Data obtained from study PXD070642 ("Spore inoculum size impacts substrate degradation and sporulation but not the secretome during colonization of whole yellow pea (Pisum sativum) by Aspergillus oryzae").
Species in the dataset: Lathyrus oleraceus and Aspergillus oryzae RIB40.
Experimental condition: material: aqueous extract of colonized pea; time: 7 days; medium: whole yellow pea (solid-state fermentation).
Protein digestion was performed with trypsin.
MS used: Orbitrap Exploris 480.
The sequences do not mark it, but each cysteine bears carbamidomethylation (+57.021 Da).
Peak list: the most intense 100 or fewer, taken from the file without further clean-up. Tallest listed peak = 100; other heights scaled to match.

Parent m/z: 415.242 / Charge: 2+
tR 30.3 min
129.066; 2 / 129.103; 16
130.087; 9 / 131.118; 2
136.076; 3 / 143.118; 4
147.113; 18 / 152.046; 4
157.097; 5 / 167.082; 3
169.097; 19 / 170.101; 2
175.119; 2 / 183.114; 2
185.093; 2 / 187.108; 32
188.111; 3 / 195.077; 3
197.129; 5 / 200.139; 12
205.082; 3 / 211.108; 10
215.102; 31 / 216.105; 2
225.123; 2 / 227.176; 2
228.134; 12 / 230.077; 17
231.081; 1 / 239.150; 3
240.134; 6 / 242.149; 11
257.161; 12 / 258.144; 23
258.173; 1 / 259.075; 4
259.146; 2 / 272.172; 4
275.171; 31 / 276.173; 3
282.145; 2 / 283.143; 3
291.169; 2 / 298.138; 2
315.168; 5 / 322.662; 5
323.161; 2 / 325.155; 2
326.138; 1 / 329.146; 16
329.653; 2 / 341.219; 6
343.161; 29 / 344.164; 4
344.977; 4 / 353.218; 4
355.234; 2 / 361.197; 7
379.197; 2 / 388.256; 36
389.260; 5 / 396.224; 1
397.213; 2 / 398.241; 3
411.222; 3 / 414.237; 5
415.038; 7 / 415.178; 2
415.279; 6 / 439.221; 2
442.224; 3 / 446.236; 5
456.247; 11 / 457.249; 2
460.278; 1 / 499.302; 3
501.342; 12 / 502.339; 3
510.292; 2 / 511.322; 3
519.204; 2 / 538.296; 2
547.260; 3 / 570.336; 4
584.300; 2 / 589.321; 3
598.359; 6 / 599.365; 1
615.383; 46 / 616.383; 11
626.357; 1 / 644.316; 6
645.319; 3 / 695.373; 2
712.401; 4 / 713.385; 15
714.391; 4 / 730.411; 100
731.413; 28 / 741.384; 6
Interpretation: VDNILQK, 0.99
Modified residues: none; Chemical formula: C36H64N10O12; Cleavages seen: 6 of 6; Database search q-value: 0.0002; Measured neutral mass: 828.469 Da
Explained peaks: 147.113 -> y1+ +K | 275.171 -> y2+ +Q | 388.256 -> y3+ +L | 501.342 -> y4+ +I | 615.383 -> y5+ +N | 730.411 -> y6+ +D | 215.102 -> b2+ +VD | 329.146 -> b3+ +N | 129.103 -> y1-H2O+ | 130.087 -> y1-NH3+ | 257.161 -> y2-H2O+ | 258.144 -> y2-NH3+ | 598.359 -> y5-NH3+ | 712.401 -> y6-H2O+ | 713.385 -> y6-NH3+ | 187.108 -> a2+ | 200.139 -> NI-CO internal | 227.176 -> IL internal | 228.134 -> NI internal | 230.077 -> DN internal | 242.149 -> LQ internal | 341.219 -> NIL internal | 343.161 -> DNI internal | 355.234 -> ILQ internal | 456.247 -> DNIL internal | 188.111 -> a2+ 13C | 216.105 -> b2+ 13C | 231.081 -> DN internal 13C | 259.146 -> y2-NH3+ 13C | 276.173 -> y2+ 13C | 344.164 -> DNI internal 13C | 389.260 -> y3+ 13C | 457.249 -> DNIL internal 13C | 599.365 -> y5-NH3+ 13C | 616.383 -> y5+ 13C | 714.391 -> y6-NH3+ 13C | 731.413 -> y6+ 13C